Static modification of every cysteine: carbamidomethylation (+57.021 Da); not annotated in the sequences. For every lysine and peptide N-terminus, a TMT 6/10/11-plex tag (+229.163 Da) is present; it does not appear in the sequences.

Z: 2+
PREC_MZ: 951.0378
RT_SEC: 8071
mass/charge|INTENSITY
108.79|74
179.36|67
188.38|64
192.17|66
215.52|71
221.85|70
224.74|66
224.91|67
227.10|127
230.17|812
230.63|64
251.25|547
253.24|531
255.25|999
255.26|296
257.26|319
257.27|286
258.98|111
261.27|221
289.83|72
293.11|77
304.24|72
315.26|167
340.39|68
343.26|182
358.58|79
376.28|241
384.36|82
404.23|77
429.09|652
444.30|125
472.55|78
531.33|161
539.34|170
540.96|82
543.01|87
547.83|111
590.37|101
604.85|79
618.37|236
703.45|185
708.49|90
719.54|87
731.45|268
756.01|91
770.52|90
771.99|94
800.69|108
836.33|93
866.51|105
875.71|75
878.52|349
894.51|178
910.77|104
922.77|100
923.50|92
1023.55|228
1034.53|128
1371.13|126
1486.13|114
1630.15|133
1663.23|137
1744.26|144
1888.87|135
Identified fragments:
376.28	y1
539.34	y2
878.52	y5
343.26	b1
444.30	b2
531.33	b3
618.37	b4
731.45	b5
894.51	b6
1023.55	b7
315.26	a1
590.37	a4
703.45	a5
230.17	whole tag
Possible sequences:
1. ITSSLYEPELYK	99%
Modifications: only the fixed ones | Formula: C83[13C]8H143N15[15N]2O26 | Calculated mass: 1900.0599 Da | Precursor error: +0.6 ppm | Bonds covered: 9 of 11 | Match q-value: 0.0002 | Protein: Proliferation-associated 2G4, b (A0A3Q2CZB4) | Organism: Cyprinodon variegatus | Neutral mass: 1900.061 Da

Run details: The sample was obtained from Cyprinodon variegatus. The sample: run type: fraction series; material: liver; sex: male; TMT mix: 5 ethinyl estradiol 100 ng/L pools and 5 solvent control (DMSO) pools; time: 7 days exposure. Proteins were cut into peptides with trypsin. Note that the instrument was LTQ Orbitrap Elite.